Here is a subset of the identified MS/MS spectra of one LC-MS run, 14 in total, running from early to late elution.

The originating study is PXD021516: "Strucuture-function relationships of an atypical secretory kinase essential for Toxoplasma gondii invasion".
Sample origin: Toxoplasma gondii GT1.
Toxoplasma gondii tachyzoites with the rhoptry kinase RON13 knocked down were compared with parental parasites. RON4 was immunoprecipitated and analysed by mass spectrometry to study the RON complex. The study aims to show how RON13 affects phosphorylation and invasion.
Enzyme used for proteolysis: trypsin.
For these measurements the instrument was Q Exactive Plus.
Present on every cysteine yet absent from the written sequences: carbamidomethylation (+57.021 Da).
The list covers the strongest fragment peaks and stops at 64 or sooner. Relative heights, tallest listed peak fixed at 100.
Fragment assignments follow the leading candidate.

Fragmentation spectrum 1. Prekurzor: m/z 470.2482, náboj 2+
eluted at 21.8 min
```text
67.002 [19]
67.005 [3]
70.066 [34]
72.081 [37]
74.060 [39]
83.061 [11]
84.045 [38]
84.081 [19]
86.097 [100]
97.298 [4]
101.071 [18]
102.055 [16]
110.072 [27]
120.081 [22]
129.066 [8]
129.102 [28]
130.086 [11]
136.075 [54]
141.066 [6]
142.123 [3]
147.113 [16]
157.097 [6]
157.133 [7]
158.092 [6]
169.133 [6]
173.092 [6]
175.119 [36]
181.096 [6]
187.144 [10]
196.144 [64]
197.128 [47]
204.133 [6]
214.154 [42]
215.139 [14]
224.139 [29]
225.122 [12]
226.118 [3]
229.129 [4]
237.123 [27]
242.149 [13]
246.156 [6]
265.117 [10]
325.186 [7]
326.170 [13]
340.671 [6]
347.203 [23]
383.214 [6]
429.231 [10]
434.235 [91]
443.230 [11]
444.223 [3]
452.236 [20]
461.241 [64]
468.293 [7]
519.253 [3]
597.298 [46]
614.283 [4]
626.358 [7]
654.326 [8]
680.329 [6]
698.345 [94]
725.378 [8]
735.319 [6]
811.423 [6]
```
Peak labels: y1 175.12, y2 246.16, y3 347.20, y4 434.24, y5 597.30, y6 698.35, y7 811.42, b2 242.15, y1-17 158.09, y2-17 229.13, y6-18 680.33, y6-18^2+ 340.67, b2-18 224.14, b2-17 225.12, b3-18 325.19, b3-17 326.17, a1 101.07, a2 214.15, p-18^2+ 461.24, internal TA 173.09, internal LT-28 187.14, internal LT-18 197.13, internal LT 215.14, internal TY-28 237.12, internal TY 265.12, immonium T 74.06, immonium Q-17 84.05, immonium L/I 86.10, immonium Y 136.08
Ranking:
  QLTYSTAR: 99%
Molecular formula: C40H66N12O14
Calculated mass: 938.4821 Da
From protein: 2-oxoglutarate/malate translocase OMT (TGGT1_274060, S7V4E3)
Neutral mass: 938.482 Da
Order not fixed by the main ion series: none

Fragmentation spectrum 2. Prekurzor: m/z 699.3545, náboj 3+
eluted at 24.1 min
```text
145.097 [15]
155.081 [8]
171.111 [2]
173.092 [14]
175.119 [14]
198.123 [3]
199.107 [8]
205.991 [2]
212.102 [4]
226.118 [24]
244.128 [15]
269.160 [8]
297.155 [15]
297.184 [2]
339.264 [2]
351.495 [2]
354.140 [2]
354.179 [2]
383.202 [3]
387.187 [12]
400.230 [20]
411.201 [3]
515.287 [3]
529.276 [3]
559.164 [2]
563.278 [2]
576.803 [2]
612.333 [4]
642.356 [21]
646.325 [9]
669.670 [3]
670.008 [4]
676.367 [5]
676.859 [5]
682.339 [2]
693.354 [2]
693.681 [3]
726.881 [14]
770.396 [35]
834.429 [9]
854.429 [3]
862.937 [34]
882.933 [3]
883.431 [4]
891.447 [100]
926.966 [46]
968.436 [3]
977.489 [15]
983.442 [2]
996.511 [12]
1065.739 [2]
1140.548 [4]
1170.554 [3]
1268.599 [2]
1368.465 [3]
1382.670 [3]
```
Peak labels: y1 175.12, y3 400.23, y4 529.28, y5 642.36, y9 996.51, y11^2+ 612.33, y13^2+ 726.88, y14^2+ 770.40, y15^2+ 834.43, y16^2+ 862.94, y17^2+ 891.45, y18^2+ 926.97, y19^2+ 977.49, b3 244.13, y3-17 383.20, y16-17^2+ 854.43, y17-17^2+ 882.93, b3-18 226.12, b4-18 297.16, b5-18 354.18, b6-18 411.20, p-18^3+ 693.35, p-17^3+ 693.68, internal AT-28 145.10, internal AT-18 155.08, internal AT 173.09, y17-17^2+ M+1 883.43
Ranking:
  AATAGGQSTQARPAADLEPQR: 99%
Molecular formula: C85H142N30O32
Calculated mass: 2095.0406 Da
From protein: Calreticulin family protein (TGGT1_310320, S7W7V0)
Neutral mass: 2095.042 Da
Order not fixed by the main ion series: T9-Q10, A11-R12, P13-D16, P19-Q20

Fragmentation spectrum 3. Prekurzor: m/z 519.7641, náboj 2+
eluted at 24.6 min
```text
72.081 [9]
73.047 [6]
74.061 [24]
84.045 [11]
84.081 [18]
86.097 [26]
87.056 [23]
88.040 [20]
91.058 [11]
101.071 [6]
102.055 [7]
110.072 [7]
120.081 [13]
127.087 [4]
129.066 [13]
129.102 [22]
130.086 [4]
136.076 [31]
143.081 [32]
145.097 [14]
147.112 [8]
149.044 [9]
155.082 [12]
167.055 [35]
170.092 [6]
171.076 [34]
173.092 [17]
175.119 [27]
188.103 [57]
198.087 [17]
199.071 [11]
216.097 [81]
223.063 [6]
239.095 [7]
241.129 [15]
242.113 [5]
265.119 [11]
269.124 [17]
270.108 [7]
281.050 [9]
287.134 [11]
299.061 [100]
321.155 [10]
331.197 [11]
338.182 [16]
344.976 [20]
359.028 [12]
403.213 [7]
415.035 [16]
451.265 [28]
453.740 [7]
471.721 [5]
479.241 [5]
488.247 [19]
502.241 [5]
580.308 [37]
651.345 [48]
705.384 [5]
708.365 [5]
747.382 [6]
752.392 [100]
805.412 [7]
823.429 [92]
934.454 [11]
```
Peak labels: y1 175.12, y2 338.18, y3 451.27, y4 580.31, y5 651.35, y6 752.39, y7 823.43, b2 216.10, b3 287.13, y2-17 321.16, y7-18 805.41, y7-18^2+ 403.21, y8-18^2+ 453.74, b2-18 198.09, b2-17 199.07, b3-18 269.12, b3-17 270.11, a1 87.06, a2 188.10, internal TA-28 145.10, internal TA-18 155.08, internal TA 173.09, immonium T 74.06, immonium E-18 84.05, immonium L/I 86.10, immonium E 102.06, immonium Y 136.08
Ranking:
  NTATAEIYR: 99%
Molecular formula: C44H71N13O16
Calculated mass: 1037.5142 Da
From protein: Glutamate/leucine/phenylalanine/valine dehydrogenase family protein (TGGT1_249390, S7W941)
Neutral mass: 1037.514 Da
Order not fixed by the main ion series: N1-T2

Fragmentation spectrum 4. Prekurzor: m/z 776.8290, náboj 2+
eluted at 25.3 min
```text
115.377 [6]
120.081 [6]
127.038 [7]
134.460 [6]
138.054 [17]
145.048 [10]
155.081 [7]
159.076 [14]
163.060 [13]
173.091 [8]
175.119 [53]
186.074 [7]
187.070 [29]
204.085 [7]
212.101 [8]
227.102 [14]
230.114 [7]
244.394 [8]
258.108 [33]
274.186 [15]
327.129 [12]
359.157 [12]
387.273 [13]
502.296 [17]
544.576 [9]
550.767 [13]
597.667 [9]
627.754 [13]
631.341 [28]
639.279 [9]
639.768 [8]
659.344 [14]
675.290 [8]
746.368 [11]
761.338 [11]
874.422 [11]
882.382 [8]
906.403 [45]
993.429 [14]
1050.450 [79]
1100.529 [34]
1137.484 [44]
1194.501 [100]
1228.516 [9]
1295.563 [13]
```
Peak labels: y1 175.12, y2 274.19, y3 387.27, y4 502.30, y5 631.34, y6 746.37, y7 906.40, y8 993.43, y9 1050.45, y10 1137.48, y11 1194.50, y12 1295.56, b2 187.07, b3 258.11, b4 359.16, y12-18^2+ 639.28, y12-17^2+ 639.77, y13-17^2+ 675.29, a2 159.08, a3 230.11, internal AT-18 155.08, internal AT 173.09
Ranking:
  ADATGSGSCDEDIVR: 99%
Molecular formula: C59H97N19O28S
Calculated mass: 1551.6471 Da
From protein: Uncharacterized protein (TGGT1_270220, S7WD62)
Neutral mass: 1551.643 Da
Order not fixed by the main ion series: A1-D2

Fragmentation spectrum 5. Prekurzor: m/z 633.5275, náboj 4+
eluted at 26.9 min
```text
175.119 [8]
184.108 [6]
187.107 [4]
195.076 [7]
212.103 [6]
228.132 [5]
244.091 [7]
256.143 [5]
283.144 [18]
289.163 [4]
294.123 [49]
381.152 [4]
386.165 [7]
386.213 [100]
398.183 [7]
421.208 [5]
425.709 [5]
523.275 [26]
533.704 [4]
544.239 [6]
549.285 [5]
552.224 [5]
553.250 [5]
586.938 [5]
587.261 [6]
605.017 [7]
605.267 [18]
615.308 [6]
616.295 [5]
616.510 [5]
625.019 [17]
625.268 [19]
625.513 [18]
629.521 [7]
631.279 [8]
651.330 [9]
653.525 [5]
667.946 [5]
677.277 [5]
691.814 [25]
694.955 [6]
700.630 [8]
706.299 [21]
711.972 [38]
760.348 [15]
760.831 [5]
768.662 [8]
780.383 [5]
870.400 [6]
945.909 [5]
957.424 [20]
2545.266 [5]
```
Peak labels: y1 175.12, y3 289.16, y4 386.21, y5 523.28, y6 651.33, y13^2+ 691.81, y14^2+ 760.35, y17^2+ 945.91, y19^3+ 711.97, y21^4+ 605.02, b2 212.10, b3 398.18, b2-17 195.08, b3-17 381.15, a2 184.11, internal GGL 228.13, internal NE 244.09, internal EQQ 386.17, y21^4+ M+1 605.27
Ranking:
  NPWNEDQQHGGLSCEQQHPGGR: 90%
Molecular formula: C103H151N37O37S
Calculated mass: 2530.0792 Da
From protein: Microneme protein MIC2 (TGGT1_201780, A0A125YK19)
Neutral mass: 2530.081 Da
Order not fixed by the main ion series: N4-E5, D6-Q8, G10-Q16

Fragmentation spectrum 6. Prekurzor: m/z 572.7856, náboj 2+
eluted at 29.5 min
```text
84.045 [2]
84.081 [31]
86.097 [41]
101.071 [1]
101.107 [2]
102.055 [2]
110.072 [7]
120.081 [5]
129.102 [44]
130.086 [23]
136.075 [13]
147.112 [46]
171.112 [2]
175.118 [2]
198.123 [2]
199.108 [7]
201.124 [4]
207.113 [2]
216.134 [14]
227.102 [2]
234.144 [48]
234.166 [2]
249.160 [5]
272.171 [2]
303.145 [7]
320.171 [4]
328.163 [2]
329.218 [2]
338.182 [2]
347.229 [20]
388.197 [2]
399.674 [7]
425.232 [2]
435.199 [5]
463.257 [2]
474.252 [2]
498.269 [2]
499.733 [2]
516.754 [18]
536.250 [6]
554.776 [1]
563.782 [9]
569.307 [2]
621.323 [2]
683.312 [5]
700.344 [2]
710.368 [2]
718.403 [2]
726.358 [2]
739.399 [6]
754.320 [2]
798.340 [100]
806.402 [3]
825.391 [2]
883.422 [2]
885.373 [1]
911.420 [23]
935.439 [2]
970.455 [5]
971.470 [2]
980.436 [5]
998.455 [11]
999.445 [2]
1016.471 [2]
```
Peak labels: y1 147.11, y2 234.14, y3 347.23, y6 710.37, y7 825.39, b2 320.17, b3 435.20, b4 536.25, b5 683.31, b6 798.34, b6^2+ 399.67, b7 911.42, b8 998.46, b8^2+ 499.73, y1-18 129.10, y1-17 130.09, y2-18 216.13, y3-18 329.22, b2-17 303.15, b8-18 980.44, a8 970.46, p-18^2+ 563.78, internal LS 201.12, immonium K-17 84.08, immonium L/I 86.10, immonium K 101.11, immonium F 120.08, immonium Y 136.08
Ranking:
  YRDTFDLSK: 99%
Molecular formula: C51H77N13O17
Calculated mass: 1143.5560 Da
Neutral mass: 1143.557 Da
Order not fixed by the main ion series: Y1-R2

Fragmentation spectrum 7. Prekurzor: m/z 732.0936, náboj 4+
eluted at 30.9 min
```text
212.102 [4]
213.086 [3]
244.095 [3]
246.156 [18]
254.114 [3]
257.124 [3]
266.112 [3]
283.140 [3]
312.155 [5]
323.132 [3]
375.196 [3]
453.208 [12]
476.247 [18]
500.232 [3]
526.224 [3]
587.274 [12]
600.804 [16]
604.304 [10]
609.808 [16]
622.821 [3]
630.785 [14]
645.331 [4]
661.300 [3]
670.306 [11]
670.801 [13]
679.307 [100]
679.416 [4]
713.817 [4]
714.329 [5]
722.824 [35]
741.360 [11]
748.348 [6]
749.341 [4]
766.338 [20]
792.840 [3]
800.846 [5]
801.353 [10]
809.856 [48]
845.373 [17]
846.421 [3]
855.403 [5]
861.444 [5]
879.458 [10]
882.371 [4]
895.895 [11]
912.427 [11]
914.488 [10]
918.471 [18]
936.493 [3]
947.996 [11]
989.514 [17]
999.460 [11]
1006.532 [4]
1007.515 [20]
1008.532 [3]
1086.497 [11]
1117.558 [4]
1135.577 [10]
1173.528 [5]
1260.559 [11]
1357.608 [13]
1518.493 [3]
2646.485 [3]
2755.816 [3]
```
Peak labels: y2 246.16, y3 375.20, y4 476.25, y5 604.30, y6 741.36, y7 855.40, y8 912.43, y9 999.46, y9^2+ 500.23, y10 1086.50, y11 1173.53, y11^2+ 587.27, y12 1260.56, y12^2+ 630.79, y13 1357.61, y13^2+ 679.31, y13^3+ 453.21, y14^2+ 722.82, y15^2+ 766.34, y16^2+ 809.86, y17^2+ 845.37, y18^2+ 895.90, b8 879.46, b10 1007.52, b11 1135.58, y13-18^2+ 670.31, y13-17^2+ 670.80, y14-18^2+ 713.82, y16-18^2+ 800.85, y16-17^2+ 801.35, b3-18 312.16, b8-18 861.44, b9-18 918.47, b10-18 989.51, b11-18 1117.56, b12-18^2+ 609.81, b13-18^2+ 645.33, internal GAQ 257.12
Ranking:
  ESLELHGLGAQTASSSPSSSSGNHQTEAR: 99%
Molecular formula: C117H189N39O49
Calculated mass: 2924.3496 Da
From protein: Putative thioredoxin (TGGT1_216510, S7W0R1)
Neutral mass: 2924.345 Da
Order not fixed by the main ion series: E1-L8, G9-A10, A28-R29

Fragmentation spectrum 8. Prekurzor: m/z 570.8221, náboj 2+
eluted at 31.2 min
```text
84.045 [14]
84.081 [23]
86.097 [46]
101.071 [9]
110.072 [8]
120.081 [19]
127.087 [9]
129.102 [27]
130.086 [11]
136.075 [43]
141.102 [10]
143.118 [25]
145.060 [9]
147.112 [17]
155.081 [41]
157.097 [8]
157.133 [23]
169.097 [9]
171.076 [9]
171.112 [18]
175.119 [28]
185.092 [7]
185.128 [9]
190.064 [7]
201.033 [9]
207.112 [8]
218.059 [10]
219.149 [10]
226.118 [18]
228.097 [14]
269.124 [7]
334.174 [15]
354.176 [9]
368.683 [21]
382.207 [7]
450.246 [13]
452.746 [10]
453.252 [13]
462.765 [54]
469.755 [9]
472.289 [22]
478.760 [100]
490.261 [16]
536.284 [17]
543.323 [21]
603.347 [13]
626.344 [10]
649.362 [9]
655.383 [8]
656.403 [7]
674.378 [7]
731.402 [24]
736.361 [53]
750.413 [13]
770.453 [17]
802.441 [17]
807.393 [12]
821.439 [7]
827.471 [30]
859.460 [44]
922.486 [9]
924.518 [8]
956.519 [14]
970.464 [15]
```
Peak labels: y1 147.11, y6 490.26, y7 603.35, y8 674.38, y9 731.40, y10 802.44, y11 859.46, y12 956.52, y12^2+ 478.76, b2 185.13, y1-18 129.10, y1-17 130.09, y12-18^2+ 469.76, a2 157.13, internal PGA 226.12, internal PGAGA 354.18, immonium K-17 84.08, immonium L/I 86.10
Ranking:
  AIPGAGALSGAGAK: 99%
Molecular formula: C49H85N15O16
Calculated mass: 1139.6299 Da
From protein: glutamine--tRNA ligase (TGGT1_217460, S7V1H6)
Neutral mass: 1139.630 Da
Order not fixed by the main ion series: A1-I2, S9-A13

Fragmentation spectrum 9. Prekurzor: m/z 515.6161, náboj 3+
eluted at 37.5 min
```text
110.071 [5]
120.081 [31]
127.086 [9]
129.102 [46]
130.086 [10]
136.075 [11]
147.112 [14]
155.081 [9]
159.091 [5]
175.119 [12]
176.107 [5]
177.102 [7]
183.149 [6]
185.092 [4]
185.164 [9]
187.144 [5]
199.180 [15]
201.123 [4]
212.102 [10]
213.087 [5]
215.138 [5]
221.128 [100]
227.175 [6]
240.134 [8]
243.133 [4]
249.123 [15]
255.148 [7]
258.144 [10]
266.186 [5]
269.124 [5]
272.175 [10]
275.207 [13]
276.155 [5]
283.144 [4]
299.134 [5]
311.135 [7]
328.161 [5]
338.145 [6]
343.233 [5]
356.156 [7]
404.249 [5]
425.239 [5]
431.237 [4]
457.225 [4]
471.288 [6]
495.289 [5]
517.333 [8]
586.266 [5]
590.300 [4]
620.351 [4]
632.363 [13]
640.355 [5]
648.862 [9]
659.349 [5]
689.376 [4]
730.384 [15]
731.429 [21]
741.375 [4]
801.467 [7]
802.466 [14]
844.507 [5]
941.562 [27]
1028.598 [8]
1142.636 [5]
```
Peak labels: y1 147.11, y2 275.21, y3 404.25, y4 517.33, y5 632.36, y6 731.43, y7 844.51, y8 941.56, y8^2+ 471.29, y9 1028.60, y10 1142.64, y11^2+ 620.35, y12^2+ 648.86, b2 249.12, y1-18 129.10, y1-17 130.09, y12-17^2+ 640.36, b6-18 586.27, a2 221.13, internal GP-28 127.09, internal GP 155.08, internal SP 185.09, internal PN 212.10, internal IE-28 215.14, internal EK-18 240.13, internal IE 243.13, internal EK 258.14, internal GPN 269.12, internal PNS 299.13, internal GPNS 356.16, internal PIVD 425.24, immonium F 120.08
Ranking:
  TFGPNSPIVDIEKK: 99%
Molecular formula: C70H113N17O22
Calculated mass: 1543.8246 Da
From protein: Cleft lip and palate transmembrane protein 1 (Clptm1) protein (TGGT1_299110, S7UMP9)
Neutral mass: 1543.826 Da
Order not fixed by the main ion series: T1-F2

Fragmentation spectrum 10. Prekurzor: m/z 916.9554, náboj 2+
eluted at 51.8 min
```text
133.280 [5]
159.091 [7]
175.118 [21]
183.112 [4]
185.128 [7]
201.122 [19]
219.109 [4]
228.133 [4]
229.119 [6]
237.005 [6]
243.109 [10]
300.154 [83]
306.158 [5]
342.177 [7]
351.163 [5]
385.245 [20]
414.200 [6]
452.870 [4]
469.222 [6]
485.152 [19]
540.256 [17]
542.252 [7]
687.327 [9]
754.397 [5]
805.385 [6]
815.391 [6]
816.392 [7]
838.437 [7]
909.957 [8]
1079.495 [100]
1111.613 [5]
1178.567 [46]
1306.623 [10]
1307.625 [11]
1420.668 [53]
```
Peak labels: y1 175.12, y2 306.16, y3 469.22, y4 540.26, y5 687.33, y6 815.39, y8 1079.50, y9 1178.57, y10 1306.62, y11 1420.67, b2 185.13, b3 300.15, internal DI-28 201.12, internal IN 228.13, internal DI 229.12, internal NQ 243.11, internal NQV 342.18, internal ADIN 414.20, y10 M+1 1307.63
Ranking:
  IADINQVYTQFAYMR: 99%
Molecular formula: C83H125N21O24S
Calculated mass: 1831.8927 Da
From protein: Putative proteasome subunit alpha1 (TGGT1_242290, A0A125YL90)
Neutral mass: 1831.896 Da
Order not fixed by the main ion series: I1-A2, Y8-T9

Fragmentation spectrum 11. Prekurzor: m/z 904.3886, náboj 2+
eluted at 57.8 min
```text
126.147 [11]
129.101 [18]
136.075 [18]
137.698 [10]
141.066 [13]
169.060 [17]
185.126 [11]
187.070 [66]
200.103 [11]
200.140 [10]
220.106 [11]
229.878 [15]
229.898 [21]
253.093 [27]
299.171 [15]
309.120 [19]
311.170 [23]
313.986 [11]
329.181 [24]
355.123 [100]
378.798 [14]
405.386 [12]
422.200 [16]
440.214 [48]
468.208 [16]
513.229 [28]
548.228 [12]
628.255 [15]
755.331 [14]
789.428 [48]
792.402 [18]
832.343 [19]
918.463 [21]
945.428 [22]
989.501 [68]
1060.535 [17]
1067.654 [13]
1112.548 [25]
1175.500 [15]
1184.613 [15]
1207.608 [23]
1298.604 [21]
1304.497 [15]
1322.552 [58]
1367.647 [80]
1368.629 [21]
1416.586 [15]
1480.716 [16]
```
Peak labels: y4 513.23, y5 628.26, y7 832.34, y8 945.43, y11 1322.55, b2 187.07, b2-18 169.06, b4-18 355.12, b5-18 468.21
Ranking:
  EGEGLFDDLGFDHDEL: 90%
Molecular formula: C79H110N18O31
Calculated mass: 1806.7584 Da
From protein: MIR domain-containing protein (TGGT1_228630, S7W631)
Neutral mass: 1806.763 Da
Order not fixed by the main ion series: E1-G2, E3-L5, F6-D8, G10-F11, H13-L16
Likely also present: LSQICFAAEAAEMIVR/2 at m/z 904.95, with b3 329.18, y7 789.43, y8 918.46, y9 989.50, y10 1060.54, y11 1207.61, y12 1367.65, y13 1480.72

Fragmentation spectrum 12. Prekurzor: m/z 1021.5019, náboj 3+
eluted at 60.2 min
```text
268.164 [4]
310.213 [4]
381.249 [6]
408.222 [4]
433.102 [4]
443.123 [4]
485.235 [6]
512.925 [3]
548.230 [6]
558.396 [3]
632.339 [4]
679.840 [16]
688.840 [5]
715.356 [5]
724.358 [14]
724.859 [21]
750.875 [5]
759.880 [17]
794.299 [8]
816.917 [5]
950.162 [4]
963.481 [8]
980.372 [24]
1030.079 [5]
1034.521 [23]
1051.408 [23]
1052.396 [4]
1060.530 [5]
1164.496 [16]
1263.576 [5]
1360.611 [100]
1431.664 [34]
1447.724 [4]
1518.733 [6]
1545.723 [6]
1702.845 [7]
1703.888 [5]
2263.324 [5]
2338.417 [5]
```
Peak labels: y4 548.23, y6 794.30, y7 980.37, y8 1051.41, y9 1164.50, y10 1263.58, y11 1360.61, y12 1431.66, b9 963.48, b10 1034.52, b14^2+ 688.84, b15 1447.72, b15^2+ 724.36, b16 1518.73, b16^2+ 759.88, b18 1702.85, b14-18^2+ 679.84, b15-18^2+ 715.36, b16-18^2+ 750.88, internal APV 268.16, internal PVL 310.21, internal IAPV 381.25, internal PSSAAA 485.24, b15^2+ M+1 724.86
Ranking:
  ETTPVHGLQAPSSAAAIAPVLAWMDEEDR: 90%
Molecular formula: C133H208N36O45S
Calculated mass: 3061.4815 Da
From protein: Bifunctional dihydrofolate reductase-thymidylate synthase (Q07422)
Neutral mass: 3061.484 Da
Order not fixed by the main ion series: E1-Q9, P11-A14, M24-D25, E26-R29

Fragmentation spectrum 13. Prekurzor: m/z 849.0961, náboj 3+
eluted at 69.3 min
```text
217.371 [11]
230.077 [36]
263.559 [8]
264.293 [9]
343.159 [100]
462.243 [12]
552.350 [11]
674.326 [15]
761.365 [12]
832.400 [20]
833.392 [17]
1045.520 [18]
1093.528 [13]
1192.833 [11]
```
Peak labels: y3 462.24, y5 674.33, y6 761.37, y7 832.40, y9 1093.53, y18^2+ 1045.52, b2 230.08, b3 343.16, y14-18^2+ 833.39
Ranking:
  NDILPPVIQFVSENFASPDWTR: 90%
Molecular formula: C117H173N29O35
Calculated mass: 2544.2649 Da
From protein: HEAT repeat-containing protein (TGGT1_295040, A0A125YVL7)
Neutral mass: 2544.266 Da
Order not fixed by the main ion series: N1-D2, P5-E13, N14-F15, P18-D19, W20-R22

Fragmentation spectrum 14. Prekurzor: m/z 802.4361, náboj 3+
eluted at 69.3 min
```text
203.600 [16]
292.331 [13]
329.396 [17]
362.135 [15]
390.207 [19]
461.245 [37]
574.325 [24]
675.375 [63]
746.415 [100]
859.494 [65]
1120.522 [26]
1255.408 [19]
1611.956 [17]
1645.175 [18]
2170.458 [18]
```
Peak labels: y3 390.21, y4 461.25, y5 574.33, y6 675.38, y7 746.42, y8 859.49, b11 1120.52
Ranking:
  TPSSFSSLSPELLTVLATLAQSR: 90%
Molecular formula: C106H177N27O36
Calculated mass: 2404.2850 Da
From protein: HEAT repeat-containing protein (TGGT1_215040, S7VZF7)
Neutral mass: 2404.286 Da
Order not fixed by the main ion series: T1-E11, L12-V15, Q21-R23